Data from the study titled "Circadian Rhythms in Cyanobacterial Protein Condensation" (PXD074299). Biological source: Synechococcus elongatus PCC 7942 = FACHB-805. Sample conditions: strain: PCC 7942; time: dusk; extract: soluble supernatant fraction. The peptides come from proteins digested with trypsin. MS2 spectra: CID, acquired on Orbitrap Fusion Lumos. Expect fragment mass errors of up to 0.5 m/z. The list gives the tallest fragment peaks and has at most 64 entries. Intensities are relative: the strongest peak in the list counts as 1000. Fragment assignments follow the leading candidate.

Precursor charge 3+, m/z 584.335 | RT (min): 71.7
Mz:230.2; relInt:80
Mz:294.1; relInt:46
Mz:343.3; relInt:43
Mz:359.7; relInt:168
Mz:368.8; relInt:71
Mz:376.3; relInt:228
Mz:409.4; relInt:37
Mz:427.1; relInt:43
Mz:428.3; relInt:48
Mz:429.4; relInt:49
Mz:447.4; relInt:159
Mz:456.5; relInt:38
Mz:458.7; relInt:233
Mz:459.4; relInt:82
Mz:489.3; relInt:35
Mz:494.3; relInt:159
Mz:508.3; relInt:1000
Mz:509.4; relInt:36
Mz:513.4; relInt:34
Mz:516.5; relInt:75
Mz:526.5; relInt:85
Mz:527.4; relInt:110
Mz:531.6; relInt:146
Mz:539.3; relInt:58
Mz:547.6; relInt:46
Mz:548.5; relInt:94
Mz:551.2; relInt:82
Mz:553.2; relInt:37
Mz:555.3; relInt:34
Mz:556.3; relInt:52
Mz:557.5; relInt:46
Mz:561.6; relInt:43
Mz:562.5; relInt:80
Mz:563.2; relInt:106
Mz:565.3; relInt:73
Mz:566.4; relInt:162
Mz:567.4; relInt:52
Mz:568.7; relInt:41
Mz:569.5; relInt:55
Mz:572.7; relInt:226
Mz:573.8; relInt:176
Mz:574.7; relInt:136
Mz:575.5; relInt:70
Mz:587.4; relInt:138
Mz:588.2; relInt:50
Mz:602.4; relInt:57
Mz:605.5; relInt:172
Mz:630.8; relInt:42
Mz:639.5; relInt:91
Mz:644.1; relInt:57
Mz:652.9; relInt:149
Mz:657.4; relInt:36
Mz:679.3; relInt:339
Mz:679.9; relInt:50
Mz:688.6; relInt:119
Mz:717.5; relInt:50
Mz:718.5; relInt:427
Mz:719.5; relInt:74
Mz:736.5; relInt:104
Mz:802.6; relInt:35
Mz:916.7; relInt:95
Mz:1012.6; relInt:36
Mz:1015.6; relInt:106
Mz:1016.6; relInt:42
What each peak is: {"y5^2+": 368.8, "y1": 376.3, "y2-H2O": 429.4, "y2": 447.4, "b7^2+": 508.3, "y3": 548.5, "y4-H2O": 587.4, "b9^2+": 602.4, "y4": 605.5, "b4": 639.5, "b10^2+": 652.9, "b11-H2O^2+": 679.3, "b11^2+": 688.6, "y5-H2O": 718.5, "y5": 736.5, "b5": 802.6, "b6": 916.7, "b7": 1015.6, "b7 iso1": 1016.6}
Shortlist:
#1 [TMT6plex]-VVPNYNVMGTAK[TMT6plex] [0.99]
Mods: a TMT 6/10/11-plex tag on the N-terminus and a TMT 6/10/11-plex tag on K12; Chemical formula: C73[13C]8H133N17[15N]2O21S; Share of listed intensity explained: 50%; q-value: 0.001; Order not shown by the fragments: V1-N4